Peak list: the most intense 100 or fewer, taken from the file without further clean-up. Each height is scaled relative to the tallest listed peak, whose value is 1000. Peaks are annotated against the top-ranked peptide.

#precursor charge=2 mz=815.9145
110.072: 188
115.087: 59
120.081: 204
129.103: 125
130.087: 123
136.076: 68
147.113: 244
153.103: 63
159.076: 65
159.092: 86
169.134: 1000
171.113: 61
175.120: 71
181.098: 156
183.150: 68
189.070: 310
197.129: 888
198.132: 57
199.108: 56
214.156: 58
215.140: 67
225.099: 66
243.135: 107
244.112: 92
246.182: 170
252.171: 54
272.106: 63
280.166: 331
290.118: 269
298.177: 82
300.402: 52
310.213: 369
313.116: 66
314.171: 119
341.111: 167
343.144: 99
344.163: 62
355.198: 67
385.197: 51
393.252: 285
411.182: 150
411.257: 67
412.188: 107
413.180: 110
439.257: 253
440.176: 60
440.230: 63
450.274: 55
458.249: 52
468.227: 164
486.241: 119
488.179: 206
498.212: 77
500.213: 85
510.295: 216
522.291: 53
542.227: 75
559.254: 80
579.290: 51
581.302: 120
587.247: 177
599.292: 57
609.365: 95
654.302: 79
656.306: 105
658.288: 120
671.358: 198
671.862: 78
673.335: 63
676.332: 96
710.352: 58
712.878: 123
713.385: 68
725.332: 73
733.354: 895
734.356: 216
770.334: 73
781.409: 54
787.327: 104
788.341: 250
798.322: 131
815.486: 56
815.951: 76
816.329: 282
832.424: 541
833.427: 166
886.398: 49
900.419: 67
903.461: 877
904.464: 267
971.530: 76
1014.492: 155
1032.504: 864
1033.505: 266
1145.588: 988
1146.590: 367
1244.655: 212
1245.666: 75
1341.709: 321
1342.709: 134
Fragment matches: 147.113 is y(1) +K, 246.182 is y(2) +V, 393.252 is y(3) +F, 522.291 is y(4) +E, 676.332 is y(6) +D[Dehydrated]G, 733.354 is y(7) +G, 832.424 is y(8) +V, 903.461 is y(9) +A, 1032.504 is y(10) +E, 1145.588 is y(11) +L, 1244.655 is y(12) +V, 1341.709 is y(13) +P, 671.358 is y(13)²⁺, 189.070 is b(2) +MG, 290.118 is b(3) +T, 486.241 is b(5) +PV, 129.103 is y(1)-H2O, 130.087 is y(1)-NH3, 1014.492 is y(10)-H2O, 712.878 is y(14)-H2O²⁺, 272.106 is b(3)-H2O, 468.227 is b(5)-H2O, 710.352 is b(7)-H2O, 159.076 is GT internal, 169.134 is PV-CO internal, 171.113 is AV internal, 181.098 is TP-H2O internal, 197.129 is PV internal, 199.108 is TP internal, 215.140 is LE-CO internal, 243.135 is LE internal, 280.166 is TPV-H2O internal, 298.177 is TPV internal, 310.213 is PVL internal, 314.171 is LEA internal, 341.111 is GD[Dehydrated]GE internal, 355.198 is GTPV internal, 439.257 is PVLE internal, 510.295 is PVLEA internal, 609.365 is PVLEAV internal, 120.081 is F immonium, 198.132 is PV internal M+1, 671.862 is y(13)²⁺ M+1, 713.385 is y(14)-H2O²⁺ M+1, 734.356 is y(7) M+1, 833.427 is y(8) M+1, 904.464 is y(9) M+1, 1033.505 is y(10) M+1, 1146.590 is y(11) M+1, 1245.666 is y(12) M+1, 1342.709 is y(13) M+1
Best hit: MGTPVLEAVGD[Dehydrated]GEFVK
Certainty: likely
Next best: MGTPVLEAVGDGE[Dehydrated]FVK, unlikely
Protein: Phosphoenolpyruvate carboxykinase, cytosolic [GTP] (PCK1, P35558); Species: Homo sapiens; Neutral mass: 1629.814 Da

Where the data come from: The sample is from Homo sapiens. The proteins were cleaved with trypsin. Recorded with HCD fragmentation (instrument: Q Exactive).